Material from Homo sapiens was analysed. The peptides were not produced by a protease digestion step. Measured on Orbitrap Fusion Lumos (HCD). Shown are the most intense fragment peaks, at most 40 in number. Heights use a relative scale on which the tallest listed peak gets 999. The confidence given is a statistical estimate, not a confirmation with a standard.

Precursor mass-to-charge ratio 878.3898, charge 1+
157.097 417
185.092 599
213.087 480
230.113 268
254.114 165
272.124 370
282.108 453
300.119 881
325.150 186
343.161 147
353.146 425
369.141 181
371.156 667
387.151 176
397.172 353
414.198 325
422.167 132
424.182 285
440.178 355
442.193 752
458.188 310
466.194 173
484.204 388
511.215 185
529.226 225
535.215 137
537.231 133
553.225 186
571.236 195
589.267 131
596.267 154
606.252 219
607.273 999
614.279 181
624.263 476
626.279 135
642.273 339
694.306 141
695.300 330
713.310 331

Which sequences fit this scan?
SPSPDSAAF
Estimated confidence: very high, 99%
Other contenders: none in contention

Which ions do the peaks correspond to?
a_2 = 157.097 | b_2 = 185.092 | int. SAA = 230.113 | b_3 = 272.124 | int. SPD-H2O = 282.108 | int. SPD = 300.119 | int. PDSA = 371.156 | int. SPDS = 387.151 | int. PSPD = 397.172 | int. PDSAA = 442.193 | b_5-H2O = 466.194 | b_5 = 484.204 | b_6-H2O = 553.225 | b_6 = 571.236 | y_6-H2O = 589.267 | y_6 = 607.273 | a_7 = 614.279 | b_7-H2O = 624.263 | b_7 = 642.273 | y_7 = 694.306 | b_8-H2O = 695.300 | b_8 = 713.310

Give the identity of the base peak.
The ion y_6 gives the peak at m/z 607.273; it corresponds to the last 6 residues (PDSAAF), charge 1+.

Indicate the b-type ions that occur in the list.
b2, b3, b5, b6, b7 and b8.

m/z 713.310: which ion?
m/z 713.310 is identified as b_8, representing the first 8 residues (SPSPDSAA), charge 1+.

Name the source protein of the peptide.
Tensin-1 (TNS1, Q9HBL0), residues 1473 to 1481.